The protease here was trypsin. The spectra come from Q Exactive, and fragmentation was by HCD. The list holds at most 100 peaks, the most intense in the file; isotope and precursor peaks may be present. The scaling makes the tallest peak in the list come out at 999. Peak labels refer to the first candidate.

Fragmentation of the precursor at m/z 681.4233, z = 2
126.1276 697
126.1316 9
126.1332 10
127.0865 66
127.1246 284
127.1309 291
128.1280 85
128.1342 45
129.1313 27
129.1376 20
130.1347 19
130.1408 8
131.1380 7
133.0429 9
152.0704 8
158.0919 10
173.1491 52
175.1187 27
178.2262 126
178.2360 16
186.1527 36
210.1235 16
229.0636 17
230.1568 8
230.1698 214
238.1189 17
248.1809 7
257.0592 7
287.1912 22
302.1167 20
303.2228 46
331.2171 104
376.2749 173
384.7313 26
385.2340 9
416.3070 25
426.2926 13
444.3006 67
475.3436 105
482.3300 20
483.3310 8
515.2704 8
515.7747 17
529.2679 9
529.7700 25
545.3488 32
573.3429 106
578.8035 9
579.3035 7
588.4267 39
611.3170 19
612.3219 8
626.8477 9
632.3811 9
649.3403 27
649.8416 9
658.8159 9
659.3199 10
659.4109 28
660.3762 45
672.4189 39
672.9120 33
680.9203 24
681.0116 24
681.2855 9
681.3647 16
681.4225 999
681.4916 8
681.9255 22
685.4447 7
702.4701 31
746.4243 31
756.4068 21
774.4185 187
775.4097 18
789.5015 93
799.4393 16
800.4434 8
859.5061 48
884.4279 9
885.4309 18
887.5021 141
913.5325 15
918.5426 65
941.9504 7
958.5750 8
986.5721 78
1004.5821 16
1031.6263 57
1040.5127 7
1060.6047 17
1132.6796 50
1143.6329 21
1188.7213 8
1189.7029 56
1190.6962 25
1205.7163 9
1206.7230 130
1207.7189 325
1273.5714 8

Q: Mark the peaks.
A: 681.4225 = precursor++, 126.1276 = tag reporter, 127.1309 = tag reporter, 127.1246 = tag reporter, 230.1698 = whole tag, 774.4185 = b5, 376.2749 = y1, 887.5021 = b6, 573.3429 = b3, 475.3436 = y2, 331.2171 = b1, 789.5015 = y5, 128.1280 = tag reporter, 986.5721 = b7, 444.3006 = b2, 918.5426 = y6, 1031.6263 = y7, 859.5061 = a6, 303.2228 = a1, 660.3762 = b4, 128.1342 = tag reporter, 588.4267 = y3, 672.4189 = precursor-H2O++, 672.9120 = precursor-NH3++, 545.3488 = a3, 746.4243 = a5, 702.4701 = y4, 129.1313 = tag reporter, 416.3070 = a2, 681.9255 = precursor++ M+1, 756.4068 = b5-H2O, 129.1376 = tag reporter, 130.1347 = tag reporter, 426.2926 = b2-H2O, 126.1332 = tag reporter, 126.1316 = tag reporter, 632.3811 = a4, 958.5750 = a7, 130.1408 = tag reporter, 685.4447 = y4-NH3, 131.1380 = tag reporter

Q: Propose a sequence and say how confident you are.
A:
1. [+229.1629]-TLESNIVK[+229.1629] - confident

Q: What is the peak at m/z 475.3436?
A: m/z 475.3436 represents y2, namely the last 2 residues (VK), charge 1+.

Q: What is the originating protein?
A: EF-hand calcium binding domain 5 (Efcab5, A0ABK0M1Z0), residues 816 to 823.